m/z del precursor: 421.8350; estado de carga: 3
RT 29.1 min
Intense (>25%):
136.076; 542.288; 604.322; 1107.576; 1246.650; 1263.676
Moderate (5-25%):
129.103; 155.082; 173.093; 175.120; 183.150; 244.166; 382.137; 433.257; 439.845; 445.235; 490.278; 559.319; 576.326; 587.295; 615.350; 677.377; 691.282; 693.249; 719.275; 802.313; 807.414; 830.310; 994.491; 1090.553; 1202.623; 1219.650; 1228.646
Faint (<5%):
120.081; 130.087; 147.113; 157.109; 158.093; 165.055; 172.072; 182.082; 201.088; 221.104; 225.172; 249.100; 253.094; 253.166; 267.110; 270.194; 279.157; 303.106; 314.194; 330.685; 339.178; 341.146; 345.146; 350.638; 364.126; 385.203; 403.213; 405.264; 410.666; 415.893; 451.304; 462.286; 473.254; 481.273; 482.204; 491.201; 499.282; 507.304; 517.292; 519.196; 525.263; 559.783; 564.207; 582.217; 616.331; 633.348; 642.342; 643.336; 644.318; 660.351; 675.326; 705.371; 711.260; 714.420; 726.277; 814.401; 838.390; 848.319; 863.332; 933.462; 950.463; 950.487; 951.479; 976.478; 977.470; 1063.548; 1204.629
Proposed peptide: AEAEHDEHYY, probability 0.90
Formula: C55H70N14O21
Calculated monoisotopic mass: 1262.4840 Da
Error: -0.7 ppm
Share of listed intensity explained: 12%
Cleavages seen: 6 of 9
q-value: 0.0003
Protein match: RNA polymerase-associated protein CTR9 homolog (CTR9, Q6PD62)
Protein positions: 483-492
Species: Homo sapiens
Order taken from the database: A1-E2, A3-E4, D6-E7
Ion assignments:
immonium Y 136.076
a2 173.093
b2 201.088
y6 863.332
y1 182.082
y2 345.146
y5 726.277
y3 482.204
Looks chimeric with: RLYGNTPMRR, 3+, precursor 421.90. Ions: y1 175.120, b2 270.194, b3 433.257, b4 490.278, y4 559.319, b5 604.322, b6 705.371, b8 933.462, y8 994.491, y9 1107.576

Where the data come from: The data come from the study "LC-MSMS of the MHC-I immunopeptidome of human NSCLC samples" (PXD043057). Derived from Homo sapiens. Take into account that no protease digestion was applied to these peptides. The peptides were measured on orbitrap.